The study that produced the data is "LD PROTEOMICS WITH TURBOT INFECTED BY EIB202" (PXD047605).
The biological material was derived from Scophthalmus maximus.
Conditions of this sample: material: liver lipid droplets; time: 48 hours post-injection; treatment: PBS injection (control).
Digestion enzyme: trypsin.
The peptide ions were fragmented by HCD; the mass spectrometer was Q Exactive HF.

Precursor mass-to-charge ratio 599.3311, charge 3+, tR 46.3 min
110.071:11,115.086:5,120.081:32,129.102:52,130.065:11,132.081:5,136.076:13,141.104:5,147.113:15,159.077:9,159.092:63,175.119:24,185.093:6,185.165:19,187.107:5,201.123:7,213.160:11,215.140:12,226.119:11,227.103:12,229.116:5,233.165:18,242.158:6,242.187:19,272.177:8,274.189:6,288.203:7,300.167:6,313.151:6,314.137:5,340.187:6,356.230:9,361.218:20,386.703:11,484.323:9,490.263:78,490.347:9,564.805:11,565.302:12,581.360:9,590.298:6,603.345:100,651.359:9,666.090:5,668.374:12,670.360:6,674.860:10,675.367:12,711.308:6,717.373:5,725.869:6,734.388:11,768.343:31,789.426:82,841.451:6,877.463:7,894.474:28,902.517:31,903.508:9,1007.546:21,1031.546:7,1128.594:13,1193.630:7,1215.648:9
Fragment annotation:
  175.119 y1
  274.189 y2
  361.218 y3
  490.263 y4
  603.345 y5
  789.426 y6
  902.517 y7
  1031.546 y8
  1128.594 y9
  564.805 y9^2
  1215.648 y10
  242.187 b2
  356.230 b3
  668.374 b6
  894.474 b8
  1007.546 b9
  1193.630 b10
  386.703 y6-NH3^2
  185.093 int(SP)
  187.107 int(SV)
  226.119 int(PQ)
  227.103 int(PE)
  313.151 int(PQS)
  314.137 int(SPE)
  340.187 int(PEL)
  159.092 imm. W
  565.302 y9^2 13C
Possible identities:
1. LKNPQSPELWLESVR (high, 99%)
Chemical formula: C81H130N22O24
Theoretical neutral mass: 1794.9628 Da
Precursor mass error: +4.8 ppm
Bonds covered: 12 of 14
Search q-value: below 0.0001
Precursor neutral mass: 1794.971 Da
Residues the ladder does not order: L1-K2, P4-Q5